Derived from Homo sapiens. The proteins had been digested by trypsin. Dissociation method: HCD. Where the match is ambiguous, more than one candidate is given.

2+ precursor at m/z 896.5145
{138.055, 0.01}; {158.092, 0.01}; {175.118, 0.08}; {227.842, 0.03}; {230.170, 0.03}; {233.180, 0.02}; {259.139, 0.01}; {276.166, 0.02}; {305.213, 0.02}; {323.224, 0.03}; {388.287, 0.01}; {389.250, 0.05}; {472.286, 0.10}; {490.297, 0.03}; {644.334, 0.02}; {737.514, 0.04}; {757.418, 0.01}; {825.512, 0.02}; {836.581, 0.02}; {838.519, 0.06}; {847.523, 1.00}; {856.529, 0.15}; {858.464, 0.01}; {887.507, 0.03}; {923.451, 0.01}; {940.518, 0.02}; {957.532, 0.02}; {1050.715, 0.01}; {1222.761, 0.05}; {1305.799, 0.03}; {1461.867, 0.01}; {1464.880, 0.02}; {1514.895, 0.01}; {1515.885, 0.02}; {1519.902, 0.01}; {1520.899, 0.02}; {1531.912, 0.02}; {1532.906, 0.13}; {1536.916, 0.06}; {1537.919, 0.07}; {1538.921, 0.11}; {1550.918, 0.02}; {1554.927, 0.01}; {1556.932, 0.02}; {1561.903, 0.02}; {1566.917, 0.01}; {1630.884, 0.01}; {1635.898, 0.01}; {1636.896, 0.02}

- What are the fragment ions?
  y1 = 175.118 | y2 = 276.166 | y3 = 389.250 | b1 = 737.514 | b2 = 836.581 | b4 = 1050.715 | b6 = 1222.761 | y1-17 = 158.092 | y2-17 = 259.139 | y4-98 = 472.286 | y6-98 = 644.334 | y7-98 = 757.418 | y8-98 = 858.464 | y9-98 = 957.532 | b7-98 = 1305.799 | p-98(2+) = 847.523 | p-18(2+) = 887.507 | tag ion = 305.213

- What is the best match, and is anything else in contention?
  - [TMTpro]-K[TMTpro]VTLGDT[Phospho]LTR (confidence 0.99)

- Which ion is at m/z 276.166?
  The peak at m/z 276.166 belongs to y2, i.e. the last 2 residues (TR), charge 1+.

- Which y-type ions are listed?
  y1, y2 and y3.

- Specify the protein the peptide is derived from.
  Apoptotic chromatin condensation inducer in the nucleus (ACIN1, Q9UKV3), residues 970 to 979.

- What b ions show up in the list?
  b1, b2, b4 and b6.